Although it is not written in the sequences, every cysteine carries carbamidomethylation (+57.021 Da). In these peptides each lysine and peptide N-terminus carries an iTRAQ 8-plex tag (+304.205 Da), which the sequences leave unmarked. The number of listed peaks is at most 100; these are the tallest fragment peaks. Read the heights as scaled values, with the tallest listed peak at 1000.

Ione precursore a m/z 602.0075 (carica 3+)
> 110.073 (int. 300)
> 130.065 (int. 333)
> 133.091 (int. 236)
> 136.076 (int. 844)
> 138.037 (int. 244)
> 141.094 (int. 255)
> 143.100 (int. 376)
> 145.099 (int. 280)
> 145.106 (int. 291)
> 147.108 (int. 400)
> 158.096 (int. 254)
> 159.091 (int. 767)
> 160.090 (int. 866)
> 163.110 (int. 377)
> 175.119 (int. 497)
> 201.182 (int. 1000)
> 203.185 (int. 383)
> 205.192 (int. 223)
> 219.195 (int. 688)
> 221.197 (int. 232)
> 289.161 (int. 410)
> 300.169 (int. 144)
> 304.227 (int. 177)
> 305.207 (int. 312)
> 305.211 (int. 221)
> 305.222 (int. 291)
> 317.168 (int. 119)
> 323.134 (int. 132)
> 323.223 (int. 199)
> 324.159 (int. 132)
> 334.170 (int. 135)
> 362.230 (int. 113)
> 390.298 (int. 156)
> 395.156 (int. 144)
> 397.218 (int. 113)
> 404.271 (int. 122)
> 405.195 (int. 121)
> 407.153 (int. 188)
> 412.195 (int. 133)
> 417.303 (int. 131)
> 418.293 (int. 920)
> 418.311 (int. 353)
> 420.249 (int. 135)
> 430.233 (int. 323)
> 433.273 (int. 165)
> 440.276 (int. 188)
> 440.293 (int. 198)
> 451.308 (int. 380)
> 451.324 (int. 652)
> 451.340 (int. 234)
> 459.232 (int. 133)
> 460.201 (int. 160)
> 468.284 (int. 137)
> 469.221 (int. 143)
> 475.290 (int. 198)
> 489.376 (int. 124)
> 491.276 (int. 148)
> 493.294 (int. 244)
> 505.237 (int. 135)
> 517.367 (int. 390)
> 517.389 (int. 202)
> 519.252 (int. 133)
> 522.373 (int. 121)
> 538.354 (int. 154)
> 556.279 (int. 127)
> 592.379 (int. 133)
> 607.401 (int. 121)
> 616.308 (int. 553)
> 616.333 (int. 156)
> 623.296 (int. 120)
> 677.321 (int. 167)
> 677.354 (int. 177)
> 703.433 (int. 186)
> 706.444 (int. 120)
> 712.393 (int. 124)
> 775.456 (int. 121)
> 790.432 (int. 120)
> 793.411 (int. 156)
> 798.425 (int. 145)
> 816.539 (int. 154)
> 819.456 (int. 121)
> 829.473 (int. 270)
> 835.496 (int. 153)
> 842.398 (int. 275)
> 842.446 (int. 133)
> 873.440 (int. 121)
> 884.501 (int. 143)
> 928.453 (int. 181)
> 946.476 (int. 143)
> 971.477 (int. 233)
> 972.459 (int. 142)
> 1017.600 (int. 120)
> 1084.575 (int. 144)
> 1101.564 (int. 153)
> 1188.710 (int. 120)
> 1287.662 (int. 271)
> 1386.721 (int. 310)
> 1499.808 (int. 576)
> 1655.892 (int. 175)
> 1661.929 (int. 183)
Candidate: LVWLESRPTEGGR
Posterior probability: 99%
Next best: -
PTMs: only the fixed ones
Calculated mass: 1802.9946 Da
Bonds covered: 8 of 12
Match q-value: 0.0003
Residues the ladder does not order: E5-R7, T9-E10
Annotated peaks: 175.119 (y1) | 289.161 (y3) | 519.252 (y5) | 616.308 (y6) | 1101.564 (y10) | 1287.662 (y11) | 1386.721 (y12) | 418.293 (b1) | 517.367 (b2) | 703.433 (b3) | 816.539 (b4) | 1188.710 (b7) | 842.398 (y8-NH3) | 390.298 (a1) | 489.376 (a2) | 159.091 (immonium W) | 305.211 (cleaved tag)

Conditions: The sample was taken from Arachis hypogaea. The sample: run type: fraction series; material: shell; extract: high-pH reversed-phase peptide fraction; itraq channels: mixed treatment conditions. The proteins had been digested by trypsin. The experiment used TripleTOF 5600 as its mass spectrometer.